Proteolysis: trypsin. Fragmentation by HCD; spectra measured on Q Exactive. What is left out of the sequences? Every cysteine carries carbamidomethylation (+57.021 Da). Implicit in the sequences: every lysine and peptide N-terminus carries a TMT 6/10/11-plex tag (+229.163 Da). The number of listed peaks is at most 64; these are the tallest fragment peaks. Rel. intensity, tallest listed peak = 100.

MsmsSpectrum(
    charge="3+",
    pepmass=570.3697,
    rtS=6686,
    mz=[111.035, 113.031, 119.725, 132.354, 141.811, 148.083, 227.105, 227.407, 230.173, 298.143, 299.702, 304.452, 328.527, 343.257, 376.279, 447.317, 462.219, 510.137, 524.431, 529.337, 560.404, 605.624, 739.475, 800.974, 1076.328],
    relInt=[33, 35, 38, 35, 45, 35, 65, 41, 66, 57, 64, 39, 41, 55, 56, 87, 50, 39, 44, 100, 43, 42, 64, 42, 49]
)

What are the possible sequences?
- LWPLPEALLAK [99%]

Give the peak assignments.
{"529.337": "b2", "447.317": "y2", "230.173": "whole tag", "739.475": "b4", "298.143": "internal PEA", "376.279": "y1", "343.257": "b1", "560.404": "y3"}

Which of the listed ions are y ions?
y1, y2 and y3.

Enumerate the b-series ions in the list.
b1, b2 and b4.

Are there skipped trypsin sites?
Count: 0.